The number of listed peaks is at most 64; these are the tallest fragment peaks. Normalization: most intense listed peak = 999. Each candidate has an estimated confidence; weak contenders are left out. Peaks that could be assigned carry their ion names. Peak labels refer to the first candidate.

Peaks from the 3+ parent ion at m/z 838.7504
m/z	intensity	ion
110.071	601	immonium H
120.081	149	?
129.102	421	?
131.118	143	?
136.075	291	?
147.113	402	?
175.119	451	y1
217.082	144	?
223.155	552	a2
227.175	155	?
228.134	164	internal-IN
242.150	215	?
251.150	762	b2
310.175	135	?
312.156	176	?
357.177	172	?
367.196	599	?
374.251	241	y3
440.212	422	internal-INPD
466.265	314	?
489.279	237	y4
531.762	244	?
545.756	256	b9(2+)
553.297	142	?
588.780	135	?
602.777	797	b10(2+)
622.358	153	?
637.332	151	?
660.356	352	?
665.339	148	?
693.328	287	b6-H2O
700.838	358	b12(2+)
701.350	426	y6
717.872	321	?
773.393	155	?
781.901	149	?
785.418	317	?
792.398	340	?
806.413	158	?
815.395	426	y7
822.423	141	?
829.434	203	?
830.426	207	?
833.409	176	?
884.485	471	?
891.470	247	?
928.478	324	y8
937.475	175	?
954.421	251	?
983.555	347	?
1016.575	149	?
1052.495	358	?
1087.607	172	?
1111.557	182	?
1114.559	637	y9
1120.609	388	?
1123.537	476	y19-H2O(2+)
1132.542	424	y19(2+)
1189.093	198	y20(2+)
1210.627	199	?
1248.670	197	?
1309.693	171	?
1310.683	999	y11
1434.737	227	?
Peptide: HLMEISQNHNPVWINPDDAKR
Estimated confidence: confident
Elemental formula: C109H168N34O33S
Mass error: +2.4 ppm
Share of listed intensity explained: 47%
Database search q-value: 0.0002
Stretches of unproven order: M3-H9, P11-V12, P16-D17, A19-K20

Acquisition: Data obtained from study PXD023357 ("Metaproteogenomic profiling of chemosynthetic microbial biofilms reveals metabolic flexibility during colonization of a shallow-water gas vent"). Conditions of this sample: organism: microbial mat metagenome (Epsilon- and Gammaproteobacteria); material: filamentous microbial biofilm; setting: shallow-water marine gas vent, about 3 m depth; extract: total protein, Laemmli buffer and urea, in-gel trypsin digest; method: label-free nanoLC-MS/MS, C18, Q Exactive HF, data-dependent acquisition. The proteins were cleaved with trypsin.